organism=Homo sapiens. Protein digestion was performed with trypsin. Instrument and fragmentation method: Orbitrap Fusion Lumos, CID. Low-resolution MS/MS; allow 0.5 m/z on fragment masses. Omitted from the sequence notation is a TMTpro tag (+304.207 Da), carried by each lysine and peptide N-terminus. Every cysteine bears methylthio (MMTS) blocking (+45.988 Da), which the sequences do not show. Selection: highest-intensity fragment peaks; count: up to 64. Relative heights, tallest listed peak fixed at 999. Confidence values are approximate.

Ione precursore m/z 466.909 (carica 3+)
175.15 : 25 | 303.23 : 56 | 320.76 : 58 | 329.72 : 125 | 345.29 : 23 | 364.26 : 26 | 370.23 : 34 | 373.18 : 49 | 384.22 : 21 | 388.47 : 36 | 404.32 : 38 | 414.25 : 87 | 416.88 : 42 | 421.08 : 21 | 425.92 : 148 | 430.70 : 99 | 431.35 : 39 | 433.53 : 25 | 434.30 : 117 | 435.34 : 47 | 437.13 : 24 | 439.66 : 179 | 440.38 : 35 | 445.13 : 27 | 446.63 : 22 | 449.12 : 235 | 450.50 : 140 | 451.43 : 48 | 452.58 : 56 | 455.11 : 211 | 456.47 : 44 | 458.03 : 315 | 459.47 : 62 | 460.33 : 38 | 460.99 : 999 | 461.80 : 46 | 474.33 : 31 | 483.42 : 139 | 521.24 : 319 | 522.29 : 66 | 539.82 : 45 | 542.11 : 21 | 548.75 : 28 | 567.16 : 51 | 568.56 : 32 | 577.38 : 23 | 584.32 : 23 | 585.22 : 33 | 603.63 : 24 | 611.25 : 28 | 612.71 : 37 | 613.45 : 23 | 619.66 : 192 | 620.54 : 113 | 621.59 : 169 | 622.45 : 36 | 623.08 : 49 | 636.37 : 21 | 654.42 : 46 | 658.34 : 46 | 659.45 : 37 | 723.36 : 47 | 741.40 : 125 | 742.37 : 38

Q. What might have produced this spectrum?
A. VYSSHSMGAR, 0.99

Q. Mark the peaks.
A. y1 at 175.15, y3 at 303.23, y6^2+ at 329.72, b1 at 404.32, b5-H2O^2+ at 430.70, y4 at 434.30, y4 isotope at 435.34, b5^2+ at 439.66, p-H2O^3+ at 460.99, b6^2+ at 483.42, y5 at 521.24, y5 isotope at 522.29, b3 at 654.42, y6 at 658.34, b4 at 741.40, b4 isotope at 742.37

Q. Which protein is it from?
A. Nck-associated protein 5-like (NCKAP5L, Q9HCH0), residues 751 to 760.

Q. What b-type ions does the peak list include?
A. b1, b3, b4, b5 and b6.

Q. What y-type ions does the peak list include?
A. y1, y3, y4, y5 and y6.

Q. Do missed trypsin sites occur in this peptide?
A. There are none.